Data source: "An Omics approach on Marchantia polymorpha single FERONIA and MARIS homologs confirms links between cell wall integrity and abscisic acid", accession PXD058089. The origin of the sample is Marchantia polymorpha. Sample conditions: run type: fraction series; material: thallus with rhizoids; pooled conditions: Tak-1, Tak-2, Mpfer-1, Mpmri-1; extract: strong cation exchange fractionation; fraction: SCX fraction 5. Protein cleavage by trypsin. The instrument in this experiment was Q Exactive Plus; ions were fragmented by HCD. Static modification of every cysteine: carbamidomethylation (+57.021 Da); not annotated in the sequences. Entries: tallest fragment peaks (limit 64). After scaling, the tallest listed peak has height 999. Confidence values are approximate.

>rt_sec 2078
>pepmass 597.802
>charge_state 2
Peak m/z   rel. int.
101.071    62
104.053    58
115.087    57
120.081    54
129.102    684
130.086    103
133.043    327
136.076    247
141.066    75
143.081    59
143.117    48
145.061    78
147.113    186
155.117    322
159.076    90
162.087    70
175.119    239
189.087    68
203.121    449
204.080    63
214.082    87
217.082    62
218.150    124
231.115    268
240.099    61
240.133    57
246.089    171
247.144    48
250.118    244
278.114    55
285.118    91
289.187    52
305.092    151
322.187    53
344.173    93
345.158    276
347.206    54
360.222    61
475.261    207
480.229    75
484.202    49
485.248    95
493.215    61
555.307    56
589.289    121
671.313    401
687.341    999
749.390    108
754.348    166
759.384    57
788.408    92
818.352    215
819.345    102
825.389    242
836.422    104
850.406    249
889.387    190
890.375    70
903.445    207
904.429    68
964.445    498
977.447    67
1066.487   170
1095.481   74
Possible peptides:
1. KYDAEDLAAAK (99%)
PTMs: none
Elemental formula: C52H83N13O19
Monoisotopic mass: 1193.5928 Da
Intensity explained: 26%
Cleavages seen: 7 of 10
Protein's organism: Marchantia polymorpha
Measured neutral mass: 1193.589 Da
Order not fixed by the main ion series: A4-L7
Assigned peaks:
y1-H2O	129.102
imm Y	136.076
b7-NH3	818.352
y9	903.445
b8-NH3	889.387
y1	147.113
y10	1066.487
y2	218.150
precursor-NH3++	589.289
y1-NH3	130.086
y8	788.408
b9-H2O++	480.229
b9	977.447
y4	360.222
y3	289.187
Probably co-isolated: VMNYPDQATR (2+), giving y1 175.119, b2 231.115, b3 345.158, y4 475.261, y6 687.341, y7 850.406, y8 964.445, y9 1095.481